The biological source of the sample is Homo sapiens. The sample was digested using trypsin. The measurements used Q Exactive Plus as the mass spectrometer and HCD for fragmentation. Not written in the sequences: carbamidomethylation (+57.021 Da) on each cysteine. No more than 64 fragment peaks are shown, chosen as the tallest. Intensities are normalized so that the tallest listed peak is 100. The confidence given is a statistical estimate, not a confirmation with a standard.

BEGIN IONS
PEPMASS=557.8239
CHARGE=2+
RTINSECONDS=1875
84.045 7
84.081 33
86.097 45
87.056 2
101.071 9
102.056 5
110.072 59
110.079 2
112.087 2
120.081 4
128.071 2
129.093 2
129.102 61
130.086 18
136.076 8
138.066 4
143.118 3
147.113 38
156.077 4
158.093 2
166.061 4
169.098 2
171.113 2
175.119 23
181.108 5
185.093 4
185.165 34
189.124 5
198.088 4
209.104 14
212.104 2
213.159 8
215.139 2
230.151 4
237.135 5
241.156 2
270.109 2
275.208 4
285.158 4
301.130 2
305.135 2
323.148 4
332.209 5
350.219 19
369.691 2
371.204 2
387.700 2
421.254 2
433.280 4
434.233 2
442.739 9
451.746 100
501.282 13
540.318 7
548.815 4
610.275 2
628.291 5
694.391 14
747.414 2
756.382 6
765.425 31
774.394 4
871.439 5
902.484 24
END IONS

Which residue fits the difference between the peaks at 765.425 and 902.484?
The two peaks differ by 137.059; this matches histidine (H), residue mass 137.059.

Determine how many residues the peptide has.
It contains 10 residues.

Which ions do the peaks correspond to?
ion	m/z
y1 +K	147.113
y2 +K	275.208
y4 +GT	433.280
y6 +NF	694.391
y7 +A	765.425
y8 +H	902.484
y8²⁺	451.746
y9²⁺ +V	501.282
b2 +LV	213.159
b3 +H	350.219
b4 +A	421.254
y1-H2O	129.102
y1-NH3	130.086
y7-H2O	747.414
y8-H2O²⁺	442.739
b3-H2O	332.209
a2	185.165
precursor-H2O²⁺	548.815
internal HA-CO	181.108
internal HA	209.104
internal TK	230.151
internal VH	237.135
internal HAN	323.148
K-NH3 immonium	84.081
L/I immonium	86.097
N immonium	87.056
H immonium	110.072
F immonium	120.081

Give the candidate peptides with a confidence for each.
LVHANFGTKK
P(correct): 99%

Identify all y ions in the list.
y1, y2, y4, y6, y7, y8 and y9.

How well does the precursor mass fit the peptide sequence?
Computed m/z 557.8220, giving +3.4 ppm error.

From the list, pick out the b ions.
b2, b3 and b4.

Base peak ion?
m/z 451.746 = y8²⁺; the last 8 residues (HANFGTKK), charge 2+.